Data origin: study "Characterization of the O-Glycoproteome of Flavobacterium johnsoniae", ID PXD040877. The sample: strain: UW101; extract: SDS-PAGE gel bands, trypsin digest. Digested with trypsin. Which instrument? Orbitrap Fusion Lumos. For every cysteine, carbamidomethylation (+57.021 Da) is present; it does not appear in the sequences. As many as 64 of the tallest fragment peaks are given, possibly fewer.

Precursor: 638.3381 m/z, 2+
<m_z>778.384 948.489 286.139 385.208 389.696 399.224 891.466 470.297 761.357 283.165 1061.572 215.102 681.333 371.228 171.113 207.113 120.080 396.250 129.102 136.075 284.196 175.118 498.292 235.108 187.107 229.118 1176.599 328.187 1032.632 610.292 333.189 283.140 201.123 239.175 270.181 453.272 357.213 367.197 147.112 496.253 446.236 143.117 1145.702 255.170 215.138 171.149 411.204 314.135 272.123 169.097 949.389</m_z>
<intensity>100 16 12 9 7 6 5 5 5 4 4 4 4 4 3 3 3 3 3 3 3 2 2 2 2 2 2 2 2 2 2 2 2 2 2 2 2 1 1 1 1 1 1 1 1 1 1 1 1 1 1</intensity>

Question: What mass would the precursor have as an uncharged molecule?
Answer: Using (m/z − 1.00728) × 2, the mass is 1274.662 Da.

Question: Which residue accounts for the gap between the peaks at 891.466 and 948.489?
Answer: Taking the difference yields 57.023, in agreement with glycine (G), residue mass 57.021.

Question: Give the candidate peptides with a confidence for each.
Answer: VDLGLPANYGTR
Posterior probability: 99%

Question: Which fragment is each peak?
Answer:
175.118,y1
333.189,y3
496.253,y4
610.292,y5
681.333,y6
778.384,y7
389.696,y7^2+
891.466,y8
446.236,y8^2+
948.489,y9
1061.572,y10
1176.599,y11
215.102,b2
328.187,b3
385.208,b4
498.292,b5
761.357,y7-NH3
367.197,b4-H2O
187.107,a2
357.213,a4
470.297,a5
143.117,int LG-CO
169.097,int PA
171.113,int LG
201.123,int DL-CO
229.118,int DL
283.140,int PAN
284.196,int LGL
286.139,int DLG
399.224,int DLGL
136.075,immonium Y

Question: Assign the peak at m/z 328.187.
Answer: m/z 328.187 represents b3, namely the first 3 residues (VDL), charge 1+.

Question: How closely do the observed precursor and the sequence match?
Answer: The mass error is -0.2 ppm, as the calculated m/z is 638.3382.

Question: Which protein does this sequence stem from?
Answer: CARDB domain-containing protein (Fjoh_0549, A5FMI0), residues 72 to 83.